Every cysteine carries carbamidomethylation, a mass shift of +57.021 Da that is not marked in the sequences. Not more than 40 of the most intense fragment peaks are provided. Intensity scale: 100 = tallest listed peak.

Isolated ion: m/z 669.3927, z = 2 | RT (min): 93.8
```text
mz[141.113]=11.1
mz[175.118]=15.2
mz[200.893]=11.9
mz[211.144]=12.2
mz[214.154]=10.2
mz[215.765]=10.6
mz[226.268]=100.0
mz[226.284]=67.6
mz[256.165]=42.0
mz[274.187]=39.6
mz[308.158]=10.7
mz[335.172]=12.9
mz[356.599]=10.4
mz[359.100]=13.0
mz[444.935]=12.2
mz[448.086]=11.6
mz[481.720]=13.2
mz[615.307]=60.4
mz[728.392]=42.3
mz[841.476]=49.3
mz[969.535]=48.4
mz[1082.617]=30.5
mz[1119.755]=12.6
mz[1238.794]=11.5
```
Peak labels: y1 = 175.118; int. LP = 211.144; b3 = 256.165; y2 = 274.187; y5 = 615.307; y6 = 728.392; y7 = 841.476; y8 = 969.535; y9 = 1082.617
ID: AALLQLLPEDVR
Chance of being right: 0.99
PTMs: none
Formula: C60H104N16O18
Mass error: -0.5 ppm
Intensity explained: 52%
Bonds covered: 7 of 11
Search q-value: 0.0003
Organism: Chlamydomonas reinhardtii
Measured neutral mass: 1336.771 Da
Residues the ladder does not order: A1-L3, P8-D10

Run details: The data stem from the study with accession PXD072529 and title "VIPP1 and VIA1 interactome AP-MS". Species in the dataset: Synechocystis sp. PCC 6803 and Chlamydomonas reinhardtii. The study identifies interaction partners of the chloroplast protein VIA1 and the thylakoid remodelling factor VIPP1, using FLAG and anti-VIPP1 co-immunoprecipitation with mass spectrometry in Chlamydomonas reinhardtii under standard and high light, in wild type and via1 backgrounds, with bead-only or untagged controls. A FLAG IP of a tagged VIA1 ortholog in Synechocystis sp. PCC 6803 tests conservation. Sample details: extract: co-immunoprecipitation eluate, in-gel trypsin digest. Peptides were produced with trypsin as the protease. Frag. method: HCD.